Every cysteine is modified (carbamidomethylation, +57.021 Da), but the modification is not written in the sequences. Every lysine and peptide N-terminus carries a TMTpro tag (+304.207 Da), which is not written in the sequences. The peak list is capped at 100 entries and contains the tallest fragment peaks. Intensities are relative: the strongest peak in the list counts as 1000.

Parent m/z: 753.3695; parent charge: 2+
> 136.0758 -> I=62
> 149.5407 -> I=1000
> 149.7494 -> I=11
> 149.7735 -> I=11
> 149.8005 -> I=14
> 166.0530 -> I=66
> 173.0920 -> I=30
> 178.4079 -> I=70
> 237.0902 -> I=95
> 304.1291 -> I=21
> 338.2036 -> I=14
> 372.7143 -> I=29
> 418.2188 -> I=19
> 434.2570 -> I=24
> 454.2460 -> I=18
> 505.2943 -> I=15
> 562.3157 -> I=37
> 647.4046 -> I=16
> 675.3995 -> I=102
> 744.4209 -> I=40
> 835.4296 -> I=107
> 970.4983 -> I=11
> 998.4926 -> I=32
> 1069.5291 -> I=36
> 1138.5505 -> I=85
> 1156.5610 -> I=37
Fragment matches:
136.0758	immonium Y
166.0530	y1
173.0920	y2-CH4SO
237.0902	y2
434.2570	b1
505.2943	b2
562.3157	b3
647.4046	a4
675.3995	b4
835.4296	b5
970.4983	a6
998.4926	b6
1069.5291	b7
1138.5505	b8-H2O
1156.5610	b8
Proposed peptides:
1) EAGICYASIAM(ox) (near certain, 99%)
PTMs: oxidation on M11
Formula: C58[13C]7H105N13[15N]2O21S2
Calculated monoisotopic mass: 1504.7226 Da
Mass error: +1.2 ppm
Matched intensity: 38%
Cleavages seen: 10 of 10
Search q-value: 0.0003
Protein match: S-methyl-5'-thioadenosine phosphorylase (MTAP, Q13126)
Location: 207-217
Measured neutral mass: 1504.724 Da
Termini: one end was not made by the enzyme

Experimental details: The sample was obtained from Homo sapiens. Sample details: strain: HCT116; material: cell lysate; extract: soluble fraction after 48-58 °C heat gradient; multiplexed treatments: water control, O-acetyl-ADP-ribose, ADP-ribose, nicotinamide, NAD, AMP (1 mM each). Peptides were generated by digestion with trypsin. The spectra come from Orbitrap Fusion Lumos, and fragmentation was by HCD.